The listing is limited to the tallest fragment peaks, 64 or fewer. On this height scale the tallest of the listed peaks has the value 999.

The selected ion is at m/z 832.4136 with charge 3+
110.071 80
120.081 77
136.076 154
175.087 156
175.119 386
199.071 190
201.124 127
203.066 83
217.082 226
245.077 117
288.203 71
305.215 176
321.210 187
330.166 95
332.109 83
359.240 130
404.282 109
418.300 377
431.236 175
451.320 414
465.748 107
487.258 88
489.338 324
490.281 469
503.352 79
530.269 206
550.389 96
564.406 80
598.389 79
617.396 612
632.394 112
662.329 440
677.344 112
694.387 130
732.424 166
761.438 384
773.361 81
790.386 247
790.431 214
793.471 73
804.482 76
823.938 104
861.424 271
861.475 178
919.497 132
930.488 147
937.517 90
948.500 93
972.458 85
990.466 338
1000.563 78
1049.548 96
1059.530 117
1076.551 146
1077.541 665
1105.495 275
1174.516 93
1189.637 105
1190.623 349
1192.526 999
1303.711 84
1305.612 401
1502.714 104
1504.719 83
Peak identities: 175.119 (y1 +R); 288.203 (y2 +L); 359.240 (y3 +A); 490.281 (y4 +M); 662.329 (y6 +GD); 790.386 (y7 +Q); 861.424 (y8 +A); 990.466 (y9 +E); 1105.495 (y10 +D); 1192.526 (y11 +S); 1305.612 (y12 +I); 418.300 (b1 +(tmtpro)-I); 489.338 (b2 +A); 617.396 (b3 +Q); 732.424 (b4 +N(deam)); 948.500 (b6 +ES); 1077.541 (b7 +E); 1190.623 (b8 +L); 1303.711 (b9 +I); 773.361 (y7-NH3); 972.458 (y9-H2O); 1174.516 (y11-H2O); 930.488 (b6-H2O); 1059.530 (b7-H2O); 1049.548 (a7); 199.071 (internal-ES-H2O); 201.124 (internal-IS); 203.066 (internal-SD); 217.082 (internal-ES); 245.077 (internal-N(deam)E); 330.166 (internal-SEL); 332.109 (internal-N(deam)ES); 305.215 (tag ion)
What it could be:
* (tmtpro)-IAQN(deam)ESELISDEAQGDMALR (98%)
Modifications: a TMTpro tag on the N-terminus and deamidation on N4
Molecular formula: C97[13C]7H172N26[15N]2O40S
Monoisotopic mass: 2494.2182 Da
Precursor error: +0.3 ppm
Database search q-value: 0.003
Protein match: Unconventional myosin-VI (Myo6, Q64331)
Protein's organism: Mus musculus
Precursor neutral mass: 2494.219 Da
Residues the ladder does not order: E5-S6, G15-D16

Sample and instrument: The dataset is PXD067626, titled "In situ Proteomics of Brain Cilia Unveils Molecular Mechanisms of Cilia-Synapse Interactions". Sample species: Mus musculus. Cleavage enzyme: trypsin. These are HCD spectra.